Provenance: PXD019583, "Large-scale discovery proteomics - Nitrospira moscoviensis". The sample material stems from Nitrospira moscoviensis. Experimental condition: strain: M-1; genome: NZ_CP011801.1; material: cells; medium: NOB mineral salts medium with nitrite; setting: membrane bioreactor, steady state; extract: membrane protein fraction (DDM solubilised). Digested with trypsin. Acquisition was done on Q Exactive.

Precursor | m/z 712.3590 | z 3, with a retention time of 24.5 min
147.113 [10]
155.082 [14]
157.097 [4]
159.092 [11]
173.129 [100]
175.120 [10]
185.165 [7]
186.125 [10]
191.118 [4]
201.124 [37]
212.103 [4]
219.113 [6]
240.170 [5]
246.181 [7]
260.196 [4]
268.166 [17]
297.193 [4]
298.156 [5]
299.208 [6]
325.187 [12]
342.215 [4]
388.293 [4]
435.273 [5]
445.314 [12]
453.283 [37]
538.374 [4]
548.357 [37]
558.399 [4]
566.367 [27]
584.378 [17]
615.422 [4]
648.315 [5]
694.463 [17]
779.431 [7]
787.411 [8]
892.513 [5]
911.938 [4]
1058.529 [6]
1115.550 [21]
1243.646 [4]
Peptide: TVLSGTM(ox)WKGPSSPSGNWVK (90%)
Modifications: oxidation on M7; Calculated monoisotopic mass: 2134.0517 Da; Precursor error: +1.6 ppm; Cleavages seen: 7 of 19; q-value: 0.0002; From protein: Uncharacterized protein (NITMOv2_2883, A0A0K2GEK4); Location: 145-164; Taxon: Nitrospira moscoviensis; Observed mass: 2134.055 Da; Order not shown by the fragments: T1-V2, L3-W8, P11-S13, P14-W18
Fragment assignments:
147.113 [10] [y1]
155.082 [14] [?]
157.097 [4] [?]
159.092 [11] [imm(W)]
173.129 [100] [a2]
175.120 [10] [?]
185.165 [7] [?]
186.125 [10] [?]
191.118 [4] [?]
201.124 [37] [b2]
212.103 [4] [?]
219.113 [6] [?]
240.170 [5] [?]
246.181 [7] [y2]
260.196 [4] [?]
268.166 [17] [?]
297.193 [4] [?]
298.156 [5] [?]
299.208 [6] [?]
325.187 [12] [?]
342.215 [4] [?]
388.293 [4] [?]
435.273 [5] [?]
445.314 [12] [?]
453.283 [37] [?]
538.374 [4] [?]
548.357 [37] [?]
558.399 [4] [?]
566.367 [27] [?]
584.378 [17] [?]
615.422 [4] [?]
648.315 [5] [?]
694.463 [17] [?]
779.431 [7] [?]
787.411 [8] [y7]
892.513 [5] [?]
911.938 [4] [?]
1058.529 [6] [y10]
1115.550 [21] [y11]
1243.646 [4] [y12]